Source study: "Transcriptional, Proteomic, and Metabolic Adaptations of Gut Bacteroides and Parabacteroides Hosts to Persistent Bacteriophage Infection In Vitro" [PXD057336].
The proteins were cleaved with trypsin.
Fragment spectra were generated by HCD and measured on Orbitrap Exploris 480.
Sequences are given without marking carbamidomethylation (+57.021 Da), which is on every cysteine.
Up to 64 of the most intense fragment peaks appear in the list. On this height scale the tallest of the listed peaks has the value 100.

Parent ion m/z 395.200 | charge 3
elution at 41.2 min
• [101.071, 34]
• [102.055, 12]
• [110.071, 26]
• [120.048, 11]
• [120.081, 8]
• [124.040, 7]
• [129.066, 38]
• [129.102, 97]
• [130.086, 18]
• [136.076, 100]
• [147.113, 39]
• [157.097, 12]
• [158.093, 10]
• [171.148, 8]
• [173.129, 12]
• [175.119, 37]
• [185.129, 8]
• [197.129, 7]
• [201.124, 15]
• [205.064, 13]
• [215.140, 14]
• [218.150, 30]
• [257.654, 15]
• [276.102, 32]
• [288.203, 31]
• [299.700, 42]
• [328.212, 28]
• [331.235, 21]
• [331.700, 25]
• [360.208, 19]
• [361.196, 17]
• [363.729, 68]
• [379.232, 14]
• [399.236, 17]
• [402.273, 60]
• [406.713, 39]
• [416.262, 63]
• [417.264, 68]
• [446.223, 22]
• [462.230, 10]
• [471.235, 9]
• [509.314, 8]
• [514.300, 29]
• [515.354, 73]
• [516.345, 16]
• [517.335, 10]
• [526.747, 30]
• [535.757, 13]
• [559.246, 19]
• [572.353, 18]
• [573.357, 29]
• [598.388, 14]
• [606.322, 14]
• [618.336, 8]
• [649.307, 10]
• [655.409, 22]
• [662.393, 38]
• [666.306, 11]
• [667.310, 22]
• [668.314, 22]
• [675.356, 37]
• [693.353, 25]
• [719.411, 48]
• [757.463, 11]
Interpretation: LEEHGSAVWR
Certainty: very likely
Other contenders: none
Mods: none; Molecular formula: C52H78N16O16; Explained intensity: 16%; Bond coverage: 7 of 9; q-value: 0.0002; Precursor neutral mass: 1182.578 Da; Order not shown by the fragments: S6-V8
Identified fragments:
y1+ 175.119
y2+ 361.196
y5+ 618.336
y6+ 675.356
y7++ 406.713
y8++ 471.235
y9++ 535.757
y1-NH3+ 158.093
y8-H2O++ 462.230
y9-H2O++ 526.747
a2+ 215.140
immonium E 102.055
immonium H 110.071
Probable second peptide in the scan: AGM[Oxidation]IALAK, 2+, precursor 395.73. Ions: b2+ 129.066, y1+ 147.113, y2+ 218.150, b3+ 276.102, y3+ 331.235, y4+ 402.273, y5+ 515.354, y6+ 662.393, y7+ 719.411